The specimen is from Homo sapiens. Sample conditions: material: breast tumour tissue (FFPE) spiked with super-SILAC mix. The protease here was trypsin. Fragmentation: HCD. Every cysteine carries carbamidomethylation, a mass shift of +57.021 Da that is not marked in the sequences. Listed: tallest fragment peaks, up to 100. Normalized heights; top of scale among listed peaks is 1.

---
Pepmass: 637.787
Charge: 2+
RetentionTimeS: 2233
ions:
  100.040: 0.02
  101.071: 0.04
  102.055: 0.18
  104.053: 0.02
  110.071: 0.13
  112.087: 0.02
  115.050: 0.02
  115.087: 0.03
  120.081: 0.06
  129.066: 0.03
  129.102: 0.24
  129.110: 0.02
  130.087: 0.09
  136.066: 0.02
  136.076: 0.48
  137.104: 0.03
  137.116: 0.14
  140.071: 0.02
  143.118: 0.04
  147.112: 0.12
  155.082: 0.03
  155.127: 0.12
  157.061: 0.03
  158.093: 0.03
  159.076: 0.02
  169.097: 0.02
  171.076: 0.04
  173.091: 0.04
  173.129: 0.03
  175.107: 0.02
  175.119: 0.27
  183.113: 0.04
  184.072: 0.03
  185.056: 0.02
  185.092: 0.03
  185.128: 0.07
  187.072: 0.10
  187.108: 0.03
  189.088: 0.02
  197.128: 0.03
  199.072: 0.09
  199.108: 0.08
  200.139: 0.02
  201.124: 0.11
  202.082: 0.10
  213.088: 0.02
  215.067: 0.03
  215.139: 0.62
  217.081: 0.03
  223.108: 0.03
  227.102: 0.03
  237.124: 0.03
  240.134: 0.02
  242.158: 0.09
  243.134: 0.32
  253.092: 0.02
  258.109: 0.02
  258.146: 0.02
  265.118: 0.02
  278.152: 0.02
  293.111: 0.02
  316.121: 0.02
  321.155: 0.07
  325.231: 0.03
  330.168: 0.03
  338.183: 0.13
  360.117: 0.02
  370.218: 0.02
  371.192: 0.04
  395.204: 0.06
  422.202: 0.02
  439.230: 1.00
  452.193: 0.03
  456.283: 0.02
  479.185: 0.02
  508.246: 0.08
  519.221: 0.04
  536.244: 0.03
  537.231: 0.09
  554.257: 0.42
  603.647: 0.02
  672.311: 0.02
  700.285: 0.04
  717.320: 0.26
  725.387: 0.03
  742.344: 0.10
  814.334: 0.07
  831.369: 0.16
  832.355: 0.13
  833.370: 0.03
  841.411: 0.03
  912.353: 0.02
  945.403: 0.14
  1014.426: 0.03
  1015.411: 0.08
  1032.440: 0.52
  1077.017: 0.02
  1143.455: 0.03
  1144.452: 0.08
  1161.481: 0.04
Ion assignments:
175.12  y1 +R
338.18  y2 +Y
439.23  y3 +T
554.26  y4 +N[Deamidated]
717.32  y5 +Y
831.37  y6 +N
945.40  y7 +N
1032.44  y8 +S
1161.48  y9 +E
243.13  b2 +LE
330.17  b3 +S
158.09  y1-NH3
321.16  y2-NH3
422.20  y3-NH3
536.24  y4-H2O
537.23  y4-NH3
814.33  y6-NH3
1014.43  y8-H2O
1015.41  y8-NH3
1144.45  y9-NH3
215.14  a2
184.07  SN-H2O internal
189.09  ES-CO internal
199.07  ES-H2O internal
202.08  SN internal
217.08  ES internal
237.12  TY-CO internal
265.12  TY internal
102.06  imm E
112.09  imm R-NH3
136.08  imm Y
Match: LESNNYN[Deamidated]TYR (prob. 99%)
Mods: deamidation on N7
Molecular formula: C54H79N15O21
Bond coverage: 9 of 9
Protein match: Fibroblast growth factor 2 (FGF2, P09038)
Protein positions: 240-249
Taxon: Homo sapiens
Neutral mass: 1273.559 Da
Order not fixed by the main ion series: none